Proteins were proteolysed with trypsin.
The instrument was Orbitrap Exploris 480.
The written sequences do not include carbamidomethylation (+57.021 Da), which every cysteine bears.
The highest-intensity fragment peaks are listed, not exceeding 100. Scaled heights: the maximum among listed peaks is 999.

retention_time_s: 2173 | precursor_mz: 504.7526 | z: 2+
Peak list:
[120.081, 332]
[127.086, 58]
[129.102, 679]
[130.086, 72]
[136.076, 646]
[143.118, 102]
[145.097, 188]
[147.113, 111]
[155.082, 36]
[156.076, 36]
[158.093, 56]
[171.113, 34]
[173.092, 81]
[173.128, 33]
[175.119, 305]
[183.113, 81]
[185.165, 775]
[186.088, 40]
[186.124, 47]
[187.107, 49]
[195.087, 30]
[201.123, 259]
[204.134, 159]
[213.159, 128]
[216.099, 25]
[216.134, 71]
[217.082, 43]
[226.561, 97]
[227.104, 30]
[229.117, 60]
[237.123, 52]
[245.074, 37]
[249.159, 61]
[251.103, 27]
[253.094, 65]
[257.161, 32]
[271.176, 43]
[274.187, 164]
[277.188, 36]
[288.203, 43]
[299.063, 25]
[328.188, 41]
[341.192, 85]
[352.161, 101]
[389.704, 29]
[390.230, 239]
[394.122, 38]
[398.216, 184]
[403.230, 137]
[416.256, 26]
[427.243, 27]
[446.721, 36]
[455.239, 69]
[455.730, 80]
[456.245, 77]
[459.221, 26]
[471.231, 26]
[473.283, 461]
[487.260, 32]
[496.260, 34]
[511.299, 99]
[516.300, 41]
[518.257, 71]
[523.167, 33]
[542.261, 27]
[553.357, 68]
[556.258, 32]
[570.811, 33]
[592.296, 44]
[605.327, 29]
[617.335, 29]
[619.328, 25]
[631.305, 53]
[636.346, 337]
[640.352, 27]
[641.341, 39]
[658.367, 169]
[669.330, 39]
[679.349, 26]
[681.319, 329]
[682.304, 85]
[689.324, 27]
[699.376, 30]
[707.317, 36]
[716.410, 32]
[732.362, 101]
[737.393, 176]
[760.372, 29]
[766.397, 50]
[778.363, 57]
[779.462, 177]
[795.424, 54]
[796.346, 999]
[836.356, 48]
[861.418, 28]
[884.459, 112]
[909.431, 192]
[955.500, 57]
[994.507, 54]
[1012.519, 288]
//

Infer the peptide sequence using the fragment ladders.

Charge 2+ and m/z 504.7526 put the neutral mass of the precursor at 1007.491 Da.

y ions read from the C-terminal end; the starting point is water plus a proton (19.018):
y1 175.119: +156.101 = R
y2 274.187: +99.068 = V
y3 403.230: +129.043 = E
y4 518.257: +115.027 = D
y5 681.319: +163.062 = Y
y6 796.346: +115.027 = D
y7 909.431: +113.085 = L/I
Going from the last y ion to the whole peptide (MH+): 99.07 = V

Here is the b series, read from the N-terminus and starting from a proton (1.007):
b2 213.159: +212.152 = a gap, perhaps L/I + V
b3 328.188: +115.029 = D

matched_peptide = VIDYDEVR; calculated_mass = 1007.492 Da. These steps cannot tell L from I.

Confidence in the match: 0.99
Peaks accounted for:
- 175.119: y1
- 274.187: y2
- 403.230: y3
- 518.257: y4
- 681.319: y5
- 796.346: y6
- 909.431: y7
- 213.159: b2
- 328.188: b3
- 158.093: y1-17
- 257.161: y2-17
- 185.165: a2
- 394.122: internal DYD
- 523.167: internal DYDE
- 136.076: immonium Y
Apparently also in the isolation window: ATDSKGAFTYGQLR/3 at m/z 505.59, with b2 173.092, y2 288.203, y4 473.283, b7 631.305, y5 636.346, y6 737.393, y7 884.459, y8 955.500, y9 1012.519